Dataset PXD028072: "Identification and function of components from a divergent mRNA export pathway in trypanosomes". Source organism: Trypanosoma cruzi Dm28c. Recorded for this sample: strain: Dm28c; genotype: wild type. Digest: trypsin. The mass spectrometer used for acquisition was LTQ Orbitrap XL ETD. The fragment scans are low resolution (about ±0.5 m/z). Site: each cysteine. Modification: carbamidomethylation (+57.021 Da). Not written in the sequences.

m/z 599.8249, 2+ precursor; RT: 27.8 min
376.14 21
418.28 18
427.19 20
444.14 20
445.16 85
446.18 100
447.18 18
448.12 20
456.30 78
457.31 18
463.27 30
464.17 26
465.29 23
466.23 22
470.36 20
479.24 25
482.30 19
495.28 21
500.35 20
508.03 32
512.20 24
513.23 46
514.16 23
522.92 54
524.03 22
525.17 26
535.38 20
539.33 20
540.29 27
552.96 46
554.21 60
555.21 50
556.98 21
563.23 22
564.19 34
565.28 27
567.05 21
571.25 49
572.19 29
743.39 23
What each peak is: 456.30 y4, 571.25 y5 +D, 508.03 y9++, 500.35 b5, 743.39 b7 +KD, 482.30 b5-H2O, 457.31 y4 isotope
Proposed sequence: AIAEDKDPLAR (confidence 98%)
Molecular formula: C51H87N15O18 | Calculated mass: 1197.6354 Da | Precursor error: -0.1 ppm | Matched intensity: 19% | Measured neutral mass: 1197.635 Da